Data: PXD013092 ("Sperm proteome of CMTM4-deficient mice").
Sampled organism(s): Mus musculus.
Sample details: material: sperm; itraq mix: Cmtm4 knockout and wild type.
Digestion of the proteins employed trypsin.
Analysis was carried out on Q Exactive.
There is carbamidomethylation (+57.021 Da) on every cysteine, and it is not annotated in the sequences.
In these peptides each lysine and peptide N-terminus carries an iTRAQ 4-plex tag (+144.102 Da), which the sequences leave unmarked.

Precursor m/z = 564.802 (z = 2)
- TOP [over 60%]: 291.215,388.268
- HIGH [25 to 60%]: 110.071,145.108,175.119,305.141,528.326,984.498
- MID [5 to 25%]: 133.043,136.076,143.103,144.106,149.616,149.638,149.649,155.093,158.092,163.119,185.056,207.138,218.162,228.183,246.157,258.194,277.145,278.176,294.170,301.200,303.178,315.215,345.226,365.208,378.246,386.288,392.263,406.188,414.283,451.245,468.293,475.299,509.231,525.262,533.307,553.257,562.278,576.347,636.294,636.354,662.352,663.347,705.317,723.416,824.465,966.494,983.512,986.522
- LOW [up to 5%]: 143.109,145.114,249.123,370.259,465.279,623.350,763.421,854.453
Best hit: CTFTSPK
How sure: 99%
Modifications: only the fixed ones | Explained intensity: 41% | Cleavages seen: 6 of 6 | Protein: Protein wntless homolog (Wls, Q6DID7) | Taxon: Mus musculus
Ion assignments:
| m/z | ion |
|---|---|
| 291.22 | y1 |
| 388.27 | y2 |
| 475.30 | y3 |
| 576.35 | y4 |
| 723.42 | y5 |
| 824.47 | y6 |
| 305.14 | b1 |
| 406.19 | b2 |
| 553.26 | b3 |
| 370.26 | y2-H2O |
| 636.29 | b4-H2O |
| 277.15 | a1 |
| 525.26 | a3 |
| 133.04 | immonium C(cam) |
| 145.11 | cleaved tag |